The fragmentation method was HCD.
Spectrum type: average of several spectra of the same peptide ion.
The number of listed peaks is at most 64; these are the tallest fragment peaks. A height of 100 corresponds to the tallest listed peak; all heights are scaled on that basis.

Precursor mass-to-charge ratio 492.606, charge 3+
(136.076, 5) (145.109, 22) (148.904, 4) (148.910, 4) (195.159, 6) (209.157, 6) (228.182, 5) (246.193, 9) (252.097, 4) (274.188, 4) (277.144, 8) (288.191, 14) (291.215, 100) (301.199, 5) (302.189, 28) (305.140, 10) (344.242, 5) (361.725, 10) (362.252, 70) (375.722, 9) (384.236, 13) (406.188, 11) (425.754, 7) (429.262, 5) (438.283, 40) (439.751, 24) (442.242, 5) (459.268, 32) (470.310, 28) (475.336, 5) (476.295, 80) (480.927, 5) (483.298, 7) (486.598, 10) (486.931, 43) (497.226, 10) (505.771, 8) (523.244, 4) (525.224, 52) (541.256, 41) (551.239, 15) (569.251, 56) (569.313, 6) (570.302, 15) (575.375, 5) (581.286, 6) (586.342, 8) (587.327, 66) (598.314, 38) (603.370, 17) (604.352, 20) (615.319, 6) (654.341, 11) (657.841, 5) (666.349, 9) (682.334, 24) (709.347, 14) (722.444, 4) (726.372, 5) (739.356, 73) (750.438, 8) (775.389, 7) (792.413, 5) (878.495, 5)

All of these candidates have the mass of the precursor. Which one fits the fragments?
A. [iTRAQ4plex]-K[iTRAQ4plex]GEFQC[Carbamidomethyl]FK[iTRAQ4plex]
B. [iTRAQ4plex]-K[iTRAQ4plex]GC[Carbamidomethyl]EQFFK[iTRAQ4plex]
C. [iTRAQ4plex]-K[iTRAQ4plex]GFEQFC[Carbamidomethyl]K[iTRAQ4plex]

A, namely [iTRAQ4plex]-K[iTRAQ4plex]GEFQC[Carbamidomethyl]FK[iTRAQ4plex]. Tally of matched b and y ions: 11 for A, 3 for B and 8 for C.

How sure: almost certain
Fragment ions: 291.215 [y1 +K[iTRAQ4plex]] | 438.283 [y2 +F] | 598.314 [y3 +C[Carbamidomethyl]] | 726.372 [y4 +Q] | 209.157 [b1++ +[iTRAQ4plex]-K[iTRAQ4plex]] | 603.370 [b3 +GE] | 302.189 [b3++] | 750.438 [b4 +F] | 375.722 [b4++] | 878.495 [b5 +Q] | 439.751 [b5++] | 274.188 [y1-NH3] | 581.286 [y3-NH3] | 709.347 [y4-NH3] | 586.342 [b3-NH3] | 575.375 [a3] | 722.444 [a4] | 486.598 [precursor-H2O+++] | 486.931 [precursor-NH3+++] | 145.109 [whole tag]